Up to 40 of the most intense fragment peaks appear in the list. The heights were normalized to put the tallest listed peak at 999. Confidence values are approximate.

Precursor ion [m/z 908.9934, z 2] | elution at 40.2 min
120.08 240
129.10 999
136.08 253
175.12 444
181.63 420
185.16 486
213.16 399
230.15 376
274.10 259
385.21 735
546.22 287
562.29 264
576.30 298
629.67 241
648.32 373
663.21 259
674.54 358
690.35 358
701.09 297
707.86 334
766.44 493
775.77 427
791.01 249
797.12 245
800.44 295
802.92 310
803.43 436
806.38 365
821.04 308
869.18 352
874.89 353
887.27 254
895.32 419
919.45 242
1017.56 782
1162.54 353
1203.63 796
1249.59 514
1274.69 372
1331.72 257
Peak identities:
- y5+, 562.29
- y6+ +Q, 690.35
- y7+ +L, 803.43
- y9+ +TL, 1017.56
- y10+ +W, 1203.63
- y11+ +K, 1331.72
- y13++ +D(cam)T, 802.92
- b2+ +VL, 213.16
- b3+ +D(cam), 385.21
- b6+ +TKW, 800.44
- y1-H2O+, 129.10
- y2-H2O+, 230.15
- a2+, 185.16
Assignment: VLD(cam)TKWTLLQEQGTK
Estimated confidence: probable, 90%
Other candidates: none in contention
Modifications: carbamidomethylation on D3; Molecular formula: C81H133N21O26; Theoretical neutral mass: 1815.9731 Da; Precursor mass error: -0.4 ppm; Explained intensity: 42%; Neutral mass: 1815.972 Da; Stretches of unproven order: V1-L2, T7-L8, E11-K15

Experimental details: Source species: Mus musculus. Conditions of this sample: material: keratinocytes; genotype: Cre-inducible TurboID-MAP3K1 transgenic. Cleavage enzyme: trypsin. For these measurements the instrument was Orbitrap Eclipse and fragmentation was done by HCD.